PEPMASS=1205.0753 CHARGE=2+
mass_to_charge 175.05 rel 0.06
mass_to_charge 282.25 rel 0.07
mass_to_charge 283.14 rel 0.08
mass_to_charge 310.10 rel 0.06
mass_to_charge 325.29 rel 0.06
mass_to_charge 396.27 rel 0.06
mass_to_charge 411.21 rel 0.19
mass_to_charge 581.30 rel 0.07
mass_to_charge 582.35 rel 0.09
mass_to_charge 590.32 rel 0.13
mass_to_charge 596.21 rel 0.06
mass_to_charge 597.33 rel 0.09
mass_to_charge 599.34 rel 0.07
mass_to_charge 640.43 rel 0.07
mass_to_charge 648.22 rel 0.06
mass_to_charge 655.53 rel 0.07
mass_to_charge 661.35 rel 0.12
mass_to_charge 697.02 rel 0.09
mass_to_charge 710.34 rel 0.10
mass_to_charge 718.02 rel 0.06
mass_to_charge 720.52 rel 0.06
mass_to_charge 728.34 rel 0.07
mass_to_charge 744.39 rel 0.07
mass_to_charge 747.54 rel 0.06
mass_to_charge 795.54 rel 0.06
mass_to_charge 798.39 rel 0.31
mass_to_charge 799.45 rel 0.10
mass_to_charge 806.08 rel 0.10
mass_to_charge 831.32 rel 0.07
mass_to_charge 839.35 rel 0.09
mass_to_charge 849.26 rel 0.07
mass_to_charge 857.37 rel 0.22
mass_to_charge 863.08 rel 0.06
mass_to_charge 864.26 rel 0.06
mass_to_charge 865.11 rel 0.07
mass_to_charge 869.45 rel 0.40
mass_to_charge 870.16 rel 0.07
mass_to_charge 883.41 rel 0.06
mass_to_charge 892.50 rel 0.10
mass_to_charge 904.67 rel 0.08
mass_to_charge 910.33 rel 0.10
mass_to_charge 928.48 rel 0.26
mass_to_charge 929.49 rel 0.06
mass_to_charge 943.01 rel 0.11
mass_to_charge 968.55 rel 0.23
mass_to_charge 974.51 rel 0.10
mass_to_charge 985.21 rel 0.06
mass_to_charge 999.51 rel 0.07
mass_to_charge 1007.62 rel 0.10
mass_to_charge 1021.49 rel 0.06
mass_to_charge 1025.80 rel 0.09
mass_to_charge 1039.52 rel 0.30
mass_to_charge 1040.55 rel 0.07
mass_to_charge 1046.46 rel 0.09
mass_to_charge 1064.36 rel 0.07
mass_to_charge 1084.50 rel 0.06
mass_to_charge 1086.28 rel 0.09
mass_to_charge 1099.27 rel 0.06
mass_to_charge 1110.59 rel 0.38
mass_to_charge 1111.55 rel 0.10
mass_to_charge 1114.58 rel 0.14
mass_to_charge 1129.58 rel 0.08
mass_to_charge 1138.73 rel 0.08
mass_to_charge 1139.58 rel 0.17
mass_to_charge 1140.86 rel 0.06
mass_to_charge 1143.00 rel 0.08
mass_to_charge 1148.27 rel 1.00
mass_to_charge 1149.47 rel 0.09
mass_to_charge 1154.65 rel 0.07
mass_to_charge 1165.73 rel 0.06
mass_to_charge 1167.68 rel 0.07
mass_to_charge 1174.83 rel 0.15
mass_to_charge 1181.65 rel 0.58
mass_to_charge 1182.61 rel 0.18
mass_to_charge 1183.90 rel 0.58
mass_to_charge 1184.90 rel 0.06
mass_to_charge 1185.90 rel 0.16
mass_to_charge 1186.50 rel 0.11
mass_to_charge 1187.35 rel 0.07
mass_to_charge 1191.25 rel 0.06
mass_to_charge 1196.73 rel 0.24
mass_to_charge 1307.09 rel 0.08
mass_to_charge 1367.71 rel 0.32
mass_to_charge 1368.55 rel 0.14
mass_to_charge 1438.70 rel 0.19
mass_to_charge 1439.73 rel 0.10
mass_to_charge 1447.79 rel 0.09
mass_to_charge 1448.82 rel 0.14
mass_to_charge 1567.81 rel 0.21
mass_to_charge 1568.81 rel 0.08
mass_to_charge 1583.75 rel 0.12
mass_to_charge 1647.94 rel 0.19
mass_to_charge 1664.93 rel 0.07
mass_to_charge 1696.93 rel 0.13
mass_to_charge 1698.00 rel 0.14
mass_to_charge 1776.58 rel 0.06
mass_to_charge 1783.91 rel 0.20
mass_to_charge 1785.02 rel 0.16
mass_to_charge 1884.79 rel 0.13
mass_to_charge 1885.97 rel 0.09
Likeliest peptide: [Carbamyl]-APAIETSEEAWAAAVAHANSVDR (confidence 80%)
Fragment assignments:
1148.27 y(22)^2
1181.65 y(12)
869.45 y(8)
1110.59 y(11)
1367.71 y(13)
798.39 y(7)
1039.52 y(10)
968.55 y(9)
1567.81 y(15)
1783.91 y(17)
1438.70 y(14)
1182.61 y(12) iso1
1785.02 y(17) iso1
1698.00 y(16) iso1
1368.55 y(13) iso1
590.32 y(5)
1696.93 y(16)
1884.79 y(18)
661.35 y(6)
1583.75 a(16)
943.01 y(18)^2
1007.62 y(19)^2
1111.55 y(11) iso1
1439.73 y(14) iso1
799.45 y(7) iso1
892.50 y(17)^2
582.35 y(12)-H2O^2
1885.97 y(18) iso1
283.14 b(3)
1568.81 y(15) iso1
1040.55 y(10) iso1
396.27 b(4)
883.41 y(17)-H2O^2
1021.49 y(10)-H2O
175.05 y(1)

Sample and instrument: The peptides come from proteins digested with trypsin. Instrument: Orbitrap Fusion Lumos (fragmentation by HCD). Fragment masses are of low resolution, good to about 0.5 m/z.